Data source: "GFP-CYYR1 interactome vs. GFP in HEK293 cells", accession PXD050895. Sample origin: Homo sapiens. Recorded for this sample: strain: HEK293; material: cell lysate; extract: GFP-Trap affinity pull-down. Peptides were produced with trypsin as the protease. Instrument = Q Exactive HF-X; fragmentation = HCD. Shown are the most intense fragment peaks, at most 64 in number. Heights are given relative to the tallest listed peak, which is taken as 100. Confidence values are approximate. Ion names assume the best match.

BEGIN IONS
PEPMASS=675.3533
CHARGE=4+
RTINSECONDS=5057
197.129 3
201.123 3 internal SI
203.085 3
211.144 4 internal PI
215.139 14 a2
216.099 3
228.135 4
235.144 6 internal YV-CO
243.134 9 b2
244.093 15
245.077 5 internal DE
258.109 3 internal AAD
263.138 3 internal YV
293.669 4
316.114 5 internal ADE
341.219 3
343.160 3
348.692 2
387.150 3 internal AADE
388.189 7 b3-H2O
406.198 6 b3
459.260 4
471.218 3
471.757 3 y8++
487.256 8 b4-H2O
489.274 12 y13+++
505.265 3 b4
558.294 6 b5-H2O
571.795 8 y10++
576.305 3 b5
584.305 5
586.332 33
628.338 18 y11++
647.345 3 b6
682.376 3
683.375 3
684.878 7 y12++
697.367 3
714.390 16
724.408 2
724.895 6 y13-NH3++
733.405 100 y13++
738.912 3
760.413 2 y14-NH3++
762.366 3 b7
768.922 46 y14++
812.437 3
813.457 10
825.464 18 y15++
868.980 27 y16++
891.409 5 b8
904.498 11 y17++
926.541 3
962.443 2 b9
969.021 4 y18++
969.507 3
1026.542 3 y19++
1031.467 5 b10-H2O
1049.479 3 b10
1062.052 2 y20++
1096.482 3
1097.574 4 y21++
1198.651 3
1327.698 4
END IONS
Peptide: ELYVAADEASIAPILAEAQAHFGRR - 99%
Modifications: none
Elemental formula: C120H188N34O37
Calculated mass: 2697.3875 Da
Matched intensity: 72%
Cleavages seen: 15 of 24
Organism: Homo sapiens
Measured neutral mass: 2697.384 Da